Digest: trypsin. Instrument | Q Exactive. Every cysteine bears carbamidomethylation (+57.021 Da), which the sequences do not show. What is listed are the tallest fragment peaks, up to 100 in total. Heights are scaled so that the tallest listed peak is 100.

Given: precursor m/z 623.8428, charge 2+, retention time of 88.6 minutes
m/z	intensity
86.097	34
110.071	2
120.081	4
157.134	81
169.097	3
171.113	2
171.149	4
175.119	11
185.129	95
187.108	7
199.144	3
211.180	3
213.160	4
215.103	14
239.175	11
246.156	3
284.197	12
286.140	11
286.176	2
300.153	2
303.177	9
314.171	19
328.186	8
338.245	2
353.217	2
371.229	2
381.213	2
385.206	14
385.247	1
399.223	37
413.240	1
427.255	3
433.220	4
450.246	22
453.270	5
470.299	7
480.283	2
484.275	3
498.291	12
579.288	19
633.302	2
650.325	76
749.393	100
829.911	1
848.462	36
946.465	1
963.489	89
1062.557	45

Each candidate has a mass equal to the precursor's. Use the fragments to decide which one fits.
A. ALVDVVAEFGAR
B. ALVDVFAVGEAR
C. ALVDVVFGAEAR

Final answer: A, ALVDVVAEFGAR. Matching b and y ions: 14 for A, 10 for B and 11 for C.

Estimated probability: 0.99
Annotation: 175.119 [y1], 246.156 [y2], 303.177 [y3], 450.246 [y4], 579.288 [y5], 650.325 [y6], 749.393 [y7], 848.462 [y8], 963.489 [y9], 1062.557 [y10], 185.129 [b2], 284.197 [b3], 399.223 [b4], 498.291 [b5], 433.220 [y4-NH3], 633.302 [y6-NH3], 946.465 [y9-NH3], 381.213 [b4-H2O], 480.283 [b5-H2O], 157.134 [a2], 371.229 [a4], 470.299 [a5], 171.113 [VA internal], 171.149 [VV-CO internal], 187.108 [VD-CO internal], 199.144 [VV internal], 213.160 [LV internal], 215.103 [VD internal], 300.153 [VAE internal], 314.171 [VDV internal], 328.186 [LVD internal], 385.206 [DVVA internal], 413.240 [VDVV internal], 427.255 [LVDV internal], 86.097 [L/I immonium], 120.081 [F immonium]